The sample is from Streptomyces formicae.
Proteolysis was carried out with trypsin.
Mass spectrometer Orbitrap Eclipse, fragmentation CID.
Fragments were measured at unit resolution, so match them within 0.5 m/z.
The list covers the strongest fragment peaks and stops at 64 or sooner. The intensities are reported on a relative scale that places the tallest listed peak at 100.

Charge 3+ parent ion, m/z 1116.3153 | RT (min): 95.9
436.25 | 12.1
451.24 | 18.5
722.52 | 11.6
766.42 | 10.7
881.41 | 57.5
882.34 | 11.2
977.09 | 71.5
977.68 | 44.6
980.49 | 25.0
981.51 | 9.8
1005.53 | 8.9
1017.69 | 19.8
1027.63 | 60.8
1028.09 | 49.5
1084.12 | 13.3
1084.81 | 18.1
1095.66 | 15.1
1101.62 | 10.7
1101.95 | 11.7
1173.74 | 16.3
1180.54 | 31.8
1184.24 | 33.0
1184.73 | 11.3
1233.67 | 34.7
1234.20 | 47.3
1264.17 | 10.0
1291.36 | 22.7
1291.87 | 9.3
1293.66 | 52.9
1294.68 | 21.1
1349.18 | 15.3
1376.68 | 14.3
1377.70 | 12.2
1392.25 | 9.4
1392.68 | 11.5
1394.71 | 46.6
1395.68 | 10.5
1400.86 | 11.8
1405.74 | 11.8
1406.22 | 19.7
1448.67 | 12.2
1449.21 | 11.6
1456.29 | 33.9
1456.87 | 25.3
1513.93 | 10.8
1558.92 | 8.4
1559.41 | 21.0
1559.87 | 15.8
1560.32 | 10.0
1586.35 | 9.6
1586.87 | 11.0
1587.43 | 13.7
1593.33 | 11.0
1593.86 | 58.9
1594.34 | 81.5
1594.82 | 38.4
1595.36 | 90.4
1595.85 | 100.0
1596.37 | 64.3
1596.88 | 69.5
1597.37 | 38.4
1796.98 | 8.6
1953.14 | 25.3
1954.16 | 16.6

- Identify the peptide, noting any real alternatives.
  (tmtpro)-MTTQDVEAITPQTLINIRPVVASIK(tmtpro) - almost certain

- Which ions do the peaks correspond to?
  - b1, 436.25
- y1, 451.24
- y4, 722.52
- b4, 766.42
- b5, 881.41
- b5 M+1, 882.34
- y15++, 977.09
- b6, 980.49
- b6 M+1, 981.51
- y7, 1017.69
- y16++, 1027.63
- y17++, 1084.12
- y8, 1173.74
- b8, 1180.54
- y19++, 1184.24
- y20++, 1234.20
- b20++, 1264.17
- y21++, 1291.36
- b9, 1293.66
- b9 M+1, 1294.68
- b22++, 1349.18
- b10-H2O, 1376.68
- b23++, 1392.68
- b10, 1394.71
- b10 M+1, 1395.68
- y10, 1400.86
- y23++, 1406.22
- b24++, 1448.67
- y24++, 1456.29
- y11, 1513.93
- y15, 1953.14
- y15 M+1, 1954.16

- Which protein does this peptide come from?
  DNA-directed RNA polymerase subunit beta (rpoB, A0A291QE99), residues 390 to 414.

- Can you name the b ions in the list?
  b1, b4, b5, b6, b8, b9, b10, b20, b22, b23 and b24.